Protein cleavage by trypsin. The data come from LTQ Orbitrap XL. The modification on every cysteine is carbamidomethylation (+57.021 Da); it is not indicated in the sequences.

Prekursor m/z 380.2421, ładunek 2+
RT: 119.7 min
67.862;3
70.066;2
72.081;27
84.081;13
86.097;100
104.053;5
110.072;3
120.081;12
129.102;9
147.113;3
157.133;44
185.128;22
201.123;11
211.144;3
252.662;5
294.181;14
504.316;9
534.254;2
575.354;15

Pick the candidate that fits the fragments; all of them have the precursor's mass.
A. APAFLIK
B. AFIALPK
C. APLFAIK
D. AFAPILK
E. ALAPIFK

(E)

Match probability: 0.95
Peak identities:
m/z 70.066: P immonium
m/z 84.081: K-NH3 immonium
m/z 86.097: L/I immonium
m/z 120.081: F immonium
m/z 129.102: y1-H2O
m/z 147.113: y1
m/z 157.133: a2
m/z 185.128: b2
m/z 211.144: PI internal
m/z 252.662: y4^2
m/z 294.181: y2
m/z 504.316: y4
m/z 575.354: y5